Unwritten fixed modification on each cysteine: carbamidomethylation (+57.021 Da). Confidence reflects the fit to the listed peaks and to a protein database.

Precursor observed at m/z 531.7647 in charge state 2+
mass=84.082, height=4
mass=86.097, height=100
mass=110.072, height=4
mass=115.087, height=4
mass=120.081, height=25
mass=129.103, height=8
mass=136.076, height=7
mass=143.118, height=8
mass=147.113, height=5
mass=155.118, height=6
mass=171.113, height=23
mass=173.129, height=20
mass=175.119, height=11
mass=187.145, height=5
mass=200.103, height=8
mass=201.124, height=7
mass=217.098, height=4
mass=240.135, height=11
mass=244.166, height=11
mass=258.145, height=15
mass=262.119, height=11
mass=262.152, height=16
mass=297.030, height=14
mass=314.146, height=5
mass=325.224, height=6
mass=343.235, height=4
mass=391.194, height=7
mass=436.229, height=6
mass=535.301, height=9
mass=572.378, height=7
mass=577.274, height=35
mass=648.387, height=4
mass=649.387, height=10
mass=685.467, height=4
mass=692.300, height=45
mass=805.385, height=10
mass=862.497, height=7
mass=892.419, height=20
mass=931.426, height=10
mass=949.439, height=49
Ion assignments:
  175.12 y1 +R
  262.15 y2 +S
  391.19 y3 +E
  577.27 y4 +W
  692.30 y5 +D
  805.39 y6 +I
  892.42 y7 +S
  949.44 y8 +G
  171.11 b2 +IG
  258.15 b3 +S
  931.43 y8-H2O
  240.14 b3-H2O
  143.12 a2
  173.13 internal SI-CO
  201.12 internal SI
  86.10 L/I immonium
Assignment: IGSIDWESR
Match confidence: 99%
Mods: none
Molecular formula: C46H71N13O16
Share of listed intensity explained: 68%
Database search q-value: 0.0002
From protein: Leukotriene A(4) hydrolase (SMACR_06601, A0A8S9A0U2)
Precursor neutral mass: 1061.515 Da
Stretches of unproven order: none

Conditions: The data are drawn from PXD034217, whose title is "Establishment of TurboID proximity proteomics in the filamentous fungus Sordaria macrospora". Sampled organism(s): Sordaria macrospora. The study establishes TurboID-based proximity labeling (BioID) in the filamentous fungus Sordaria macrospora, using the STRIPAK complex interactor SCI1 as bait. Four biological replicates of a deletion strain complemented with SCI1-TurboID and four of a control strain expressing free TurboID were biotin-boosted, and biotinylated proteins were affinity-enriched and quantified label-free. Sample conditions: material: mycelium; medium: Sordaria Westergaard's medium with 50 nM biotin and 40 mg/L arginine; time: 4 days growth; treatment: biotin boost 10 µM, 30 min; extract: biotin affinity purification (Strep-Tactin). Cleavage enzyme: trypsin. Spectra from Q Exactive HF. Fragment m/z values are singly charged equivalents where a charge could be assigned, and as recorded otherwise.